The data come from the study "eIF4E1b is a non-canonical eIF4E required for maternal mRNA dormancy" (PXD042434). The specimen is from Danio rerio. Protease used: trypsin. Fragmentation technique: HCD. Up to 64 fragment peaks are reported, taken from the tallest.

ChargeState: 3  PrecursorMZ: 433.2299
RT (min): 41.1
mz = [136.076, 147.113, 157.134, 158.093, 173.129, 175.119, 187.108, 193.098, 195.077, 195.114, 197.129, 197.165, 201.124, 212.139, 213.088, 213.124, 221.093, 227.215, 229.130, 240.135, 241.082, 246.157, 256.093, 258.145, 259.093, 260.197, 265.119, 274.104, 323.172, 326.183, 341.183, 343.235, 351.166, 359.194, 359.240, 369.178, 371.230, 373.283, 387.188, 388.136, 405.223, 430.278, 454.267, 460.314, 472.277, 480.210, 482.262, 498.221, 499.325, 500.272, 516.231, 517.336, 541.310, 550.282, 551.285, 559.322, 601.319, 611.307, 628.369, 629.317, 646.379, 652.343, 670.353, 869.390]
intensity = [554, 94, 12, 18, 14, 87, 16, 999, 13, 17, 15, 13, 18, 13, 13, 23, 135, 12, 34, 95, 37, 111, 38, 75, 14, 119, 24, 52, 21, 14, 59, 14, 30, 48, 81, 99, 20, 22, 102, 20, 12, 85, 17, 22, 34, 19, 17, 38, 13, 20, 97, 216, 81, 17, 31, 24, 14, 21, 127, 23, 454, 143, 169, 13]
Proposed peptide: KEEELQE[-18.0106]ALAR
How sure: 0.45
Next best: KEEE[-18.0106]LQEALAR, probability 0.20; KEE[-18.0106]ELQEALAR, probability 0.15; something else, probability 0.20
Interpreted peaks, taking the likeliest candidate: 175.119 (y1) | 246.157 (y2) | 359.240 (y3) | 430.278 (y4) | 541.310 (y5) | 258.145 (b2) | 387.188 (b3) | 516.231 (b4) | 629.317 (b5) | 158.093 (y1-NH3) | 229.130 (y2-NH3) | 652.343 (y6-NH3) | 326.183 (y6-H2O^2+) | 240.135 (b2-H2O) | 369.178 (b3-H2O) | 498.221 (b4-H2O) | 611.307 (b5-H2O) | 359.194 (a3) | 601.319 (a5) | 388.136 (internal-EEE)